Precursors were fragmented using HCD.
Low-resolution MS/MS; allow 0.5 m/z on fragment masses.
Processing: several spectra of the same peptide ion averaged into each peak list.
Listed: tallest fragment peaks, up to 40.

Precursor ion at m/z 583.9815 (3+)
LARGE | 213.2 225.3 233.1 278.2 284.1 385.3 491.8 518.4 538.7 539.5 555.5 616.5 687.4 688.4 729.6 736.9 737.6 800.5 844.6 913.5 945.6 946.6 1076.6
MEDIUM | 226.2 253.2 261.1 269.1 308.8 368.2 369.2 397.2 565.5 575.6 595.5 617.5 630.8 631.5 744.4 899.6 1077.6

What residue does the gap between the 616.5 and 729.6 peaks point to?
A residue mass of 113.1, that of leucine or isoleucine (L/I), matches the observed gap of 113.1.

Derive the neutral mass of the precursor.
It comes to 1748.923 Da, via (m/z − 1.00728) × 3.

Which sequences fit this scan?
* YNPDALMTDLPKPL[Label:13C(6)]R [high]

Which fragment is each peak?
y5 (616.5) | y5^2+ (308.8) | y6 (729.6) | y7 (844.6) | y8 (945.6) | y9 (1076.6) | y9^2+ (538.7) | y10^2+ (595.5) | y11^2+ (630.8) | y13^2+ (736.9) | y13^3+ (491.8) | b2 (278.2) | b2-NH3 (261.1) | y5 isotope (617.5) | y8 isotope (946.6) | y9 isotope (1077.6)